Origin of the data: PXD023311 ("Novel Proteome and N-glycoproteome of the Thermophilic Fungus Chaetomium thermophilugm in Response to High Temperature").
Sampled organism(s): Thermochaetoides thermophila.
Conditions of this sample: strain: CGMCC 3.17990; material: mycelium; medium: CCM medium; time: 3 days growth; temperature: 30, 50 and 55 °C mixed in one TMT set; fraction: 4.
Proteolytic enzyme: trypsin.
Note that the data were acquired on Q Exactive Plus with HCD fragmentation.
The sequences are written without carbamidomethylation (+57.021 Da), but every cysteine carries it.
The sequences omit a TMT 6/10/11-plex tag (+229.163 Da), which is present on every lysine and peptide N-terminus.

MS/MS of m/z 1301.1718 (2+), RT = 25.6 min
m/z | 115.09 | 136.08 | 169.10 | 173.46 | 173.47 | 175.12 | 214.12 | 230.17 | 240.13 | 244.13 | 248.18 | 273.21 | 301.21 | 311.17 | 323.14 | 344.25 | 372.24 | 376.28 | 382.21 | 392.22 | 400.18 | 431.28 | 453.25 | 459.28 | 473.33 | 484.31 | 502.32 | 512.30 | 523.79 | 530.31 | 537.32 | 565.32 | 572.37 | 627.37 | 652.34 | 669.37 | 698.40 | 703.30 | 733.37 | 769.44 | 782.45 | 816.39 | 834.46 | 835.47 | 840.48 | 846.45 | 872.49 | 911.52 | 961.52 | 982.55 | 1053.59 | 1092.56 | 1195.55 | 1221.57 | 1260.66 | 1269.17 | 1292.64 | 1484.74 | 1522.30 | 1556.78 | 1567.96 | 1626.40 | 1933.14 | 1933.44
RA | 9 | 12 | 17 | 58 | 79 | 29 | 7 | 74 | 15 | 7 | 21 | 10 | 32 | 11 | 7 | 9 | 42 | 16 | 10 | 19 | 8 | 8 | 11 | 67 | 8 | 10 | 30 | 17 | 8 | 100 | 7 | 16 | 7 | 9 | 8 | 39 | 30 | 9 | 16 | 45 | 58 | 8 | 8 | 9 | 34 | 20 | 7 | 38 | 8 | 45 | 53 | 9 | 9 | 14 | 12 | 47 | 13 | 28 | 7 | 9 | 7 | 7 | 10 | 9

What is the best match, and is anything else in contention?
AASAPAAAAAAPGAAYQDIPISNM[+15.9949]R
Certainty: confident, 99%
Close rivals: none in contention

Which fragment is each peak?
136.08 (immonium Y), 169.10 (internal-AP), 175.12 (y1), 214.12 (internal-AAA), 230.17 (cleaved tag), 240.13 (internal-APA), 273.21 (a1), 301.21 (b1), 311.17 (internal-APAA), 344.25 (a2), 372.24 (b2), 382.21 (internal-PAAAA), 431.28 (a3), 453.25 (internal-PAAAAA), 459.28 (b3), 502.32 (a4), 512.30 (b4-H2O), 530.31 (b4), 627.37 (b5), 669.37 (y6-CH4SO), 698.40 (b6), 733.37 (y6), 769.44 (b7), 782.45 (y7-CH4SO), 840.48 (b8), 846.45 (y7), 911.52 (b9), 982.55 (b10), 1053.59 (b11), 1269.17 (parent-CH4SO 2+), 1484.74 (y14-CH4SO)

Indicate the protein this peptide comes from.
Dihydrolipoyllysine-residue acetyltransferase component of pyruvate dehydrogenase complex, mitochondrial (CTHT_0032020, G0S4X6, Chaetomium thermophilum), residues 213 to 237.

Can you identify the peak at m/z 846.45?
The ion at m/z 846.45 is y7, corresponding to the last 7 residues (IPISNMR), charge 1+.

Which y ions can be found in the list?
y1, y6 and y7.